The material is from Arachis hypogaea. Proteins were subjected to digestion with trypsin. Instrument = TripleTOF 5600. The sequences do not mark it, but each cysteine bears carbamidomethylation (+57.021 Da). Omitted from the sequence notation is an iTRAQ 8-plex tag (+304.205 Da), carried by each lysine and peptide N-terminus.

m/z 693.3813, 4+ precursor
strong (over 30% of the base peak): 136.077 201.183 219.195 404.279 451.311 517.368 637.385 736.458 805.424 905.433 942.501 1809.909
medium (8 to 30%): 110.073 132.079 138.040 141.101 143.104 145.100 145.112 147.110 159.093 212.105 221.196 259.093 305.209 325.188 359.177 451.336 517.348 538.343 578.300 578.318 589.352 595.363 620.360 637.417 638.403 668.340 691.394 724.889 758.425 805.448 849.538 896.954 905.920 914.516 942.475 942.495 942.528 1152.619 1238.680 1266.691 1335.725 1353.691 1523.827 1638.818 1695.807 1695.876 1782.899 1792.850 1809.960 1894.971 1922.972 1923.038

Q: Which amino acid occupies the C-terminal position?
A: The residue is lysine (K).

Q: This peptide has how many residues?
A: Residues: 20.

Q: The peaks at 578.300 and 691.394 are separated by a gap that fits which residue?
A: The separation is 113.094, consistent with leucine or isoleucine (L/I) at residue mass 113.084.

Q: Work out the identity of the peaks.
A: 451.311 y1, 637.385 y2, 736.458 y3, 849.538 y4, 578.300 b3, 691.394 b4, 805.424 b5, 942.495 b6, 1152.619 b8, 1266.691 b9, 1353.691 b10, 1523.827 b12, 620.360 y2-NH3, 668.340 b10-H2O²⁺, 724.889 b11-H2O²⁺, 110.073 H immonium, 159.093 W immonium, 305.209 intact tag

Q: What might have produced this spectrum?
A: GTDLNHPLNSLGNGNILVWK, probability 0.99